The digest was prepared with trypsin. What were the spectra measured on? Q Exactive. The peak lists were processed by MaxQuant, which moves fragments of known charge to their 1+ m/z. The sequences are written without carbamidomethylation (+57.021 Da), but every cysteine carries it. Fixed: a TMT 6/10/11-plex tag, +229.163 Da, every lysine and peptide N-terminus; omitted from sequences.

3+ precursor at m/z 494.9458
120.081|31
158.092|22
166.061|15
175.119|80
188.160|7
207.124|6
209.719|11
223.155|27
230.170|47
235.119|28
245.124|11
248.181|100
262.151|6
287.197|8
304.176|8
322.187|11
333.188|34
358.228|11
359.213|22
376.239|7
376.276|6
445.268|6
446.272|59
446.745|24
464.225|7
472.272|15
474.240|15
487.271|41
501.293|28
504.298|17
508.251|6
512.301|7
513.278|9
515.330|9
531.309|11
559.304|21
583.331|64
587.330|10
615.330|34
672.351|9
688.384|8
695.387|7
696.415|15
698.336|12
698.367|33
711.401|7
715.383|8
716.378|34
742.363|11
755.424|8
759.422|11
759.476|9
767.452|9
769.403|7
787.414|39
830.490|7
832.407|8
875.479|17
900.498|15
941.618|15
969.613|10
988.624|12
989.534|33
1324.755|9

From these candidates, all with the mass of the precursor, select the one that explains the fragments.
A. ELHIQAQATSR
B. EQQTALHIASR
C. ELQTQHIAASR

Answer: B
b and y ions matched in the spectrum: 3 for A, 13 for B and 4 for C.

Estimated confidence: 99%
Fragment annotation: y1 at 175.119, y5 at 583.331, y4 at 446.272, tag ion at 230.170, b2 at 487.271, b5 at 787.414, b4 at 716.378, y3 at 333.188, b3 at 615.330, b4-H2O at 698.367, b1 at 359.213, y1-NH3 at 158.092, y6 at 696.415, b6 at 900.498, y2-NH3 at 245.124, a5 at 759.422, internal-ALH at 322.187, a3 at 587.330, y7 at 767.452, a4 at 688.384, b5-H2O at 769.403, y2 at 262.151